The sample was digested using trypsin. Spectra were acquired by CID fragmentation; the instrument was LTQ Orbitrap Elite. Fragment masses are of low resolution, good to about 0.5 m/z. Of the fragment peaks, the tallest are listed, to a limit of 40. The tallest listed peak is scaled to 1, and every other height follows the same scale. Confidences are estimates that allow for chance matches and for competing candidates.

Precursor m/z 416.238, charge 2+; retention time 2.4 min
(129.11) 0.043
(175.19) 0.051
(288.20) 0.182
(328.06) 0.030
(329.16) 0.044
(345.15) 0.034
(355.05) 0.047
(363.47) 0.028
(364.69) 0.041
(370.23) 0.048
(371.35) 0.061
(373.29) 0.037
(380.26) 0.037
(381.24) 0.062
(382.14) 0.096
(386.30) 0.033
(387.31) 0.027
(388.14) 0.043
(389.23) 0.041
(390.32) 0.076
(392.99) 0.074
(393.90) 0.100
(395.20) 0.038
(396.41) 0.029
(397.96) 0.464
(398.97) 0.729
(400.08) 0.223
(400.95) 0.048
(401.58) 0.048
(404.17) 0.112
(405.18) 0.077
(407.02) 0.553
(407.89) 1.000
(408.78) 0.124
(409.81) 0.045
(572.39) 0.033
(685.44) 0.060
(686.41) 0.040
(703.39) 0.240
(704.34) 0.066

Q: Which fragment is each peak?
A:
* 129.11 = y1-H2O
* 288.20 = y5^2
* 371.35 = b4
* 407.02 = precursor-H2O^2
* 572.39 = b6
* 703.39 = y7
* 704.34 = y7 iso1

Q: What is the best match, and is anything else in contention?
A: KGANNSIK (90%)

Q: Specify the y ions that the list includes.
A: y5 and y7.

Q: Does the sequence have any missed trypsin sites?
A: 1, namely after K1.